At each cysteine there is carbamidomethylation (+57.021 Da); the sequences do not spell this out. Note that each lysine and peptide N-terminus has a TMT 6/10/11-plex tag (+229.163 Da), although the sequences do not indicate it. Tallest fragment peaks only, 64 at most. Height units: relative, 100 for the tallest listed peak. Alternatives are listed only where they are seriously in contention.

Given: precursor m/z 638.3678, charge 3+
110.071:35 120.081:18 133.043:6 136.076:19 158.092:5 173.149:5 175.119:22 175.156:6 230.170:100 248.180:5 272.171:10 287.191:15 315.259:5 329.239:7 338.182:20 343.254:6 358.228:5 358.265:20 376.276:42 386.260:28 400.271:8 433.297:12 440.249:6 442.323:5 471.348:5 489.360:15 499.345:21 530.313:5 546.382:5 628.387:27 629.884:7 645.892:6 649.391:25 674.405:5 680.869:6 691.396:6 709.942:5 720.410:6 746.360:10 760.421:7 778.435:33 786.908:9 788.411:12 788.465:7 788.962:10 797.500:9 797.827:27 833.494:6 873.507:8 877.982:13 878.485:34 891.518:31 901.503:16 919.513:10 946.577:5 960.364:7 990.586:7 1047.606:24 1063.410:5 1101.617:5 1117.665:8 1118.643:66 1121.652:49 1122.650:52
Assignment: QSFVLKEGVEYR (90%)
PTMs: only the fixed ones
Error: -0.4 ppm
Backbone bonds with an ion: 6 of 11
Source protein: Rho GDP-dissociation inhibitor 1 (Arhgdia, Q99PT1)
Protein positions: 100-111
Protein's organism: Mus musculus
Fragment assignments:
120.081 imm(F)
136.076 imm(Y)
158.092 y_1-NH3+
175.119 y_1+
230.170 intact tag
338.182 y_2+
358.228 b_1+
645.892 b_7++
674.405 b_8++
691.396 b_4+
778.435 y_11++
788.465 b_10++
788.962 b_10++ isotope
Apparently also in the isolation window: GVIECLK [z=2] - y_1+ 376.276, b_2+ 386.260, y_2+ 489.360, b_3+ 499.345, b_4+ 628.387, y_3+ 649.391, b_5+ 788.411, y_5+ 891.518, b_6+ 901.503, y_6+ 990.586

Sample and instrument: Material from Mus musculus was analysed. Experimental condition: strain: C57BL/6N; sex: male and female mixed in TMT set. Protease: trypsin. Instrument: Orbitrap Exploris 240 (fragmentation by HCD).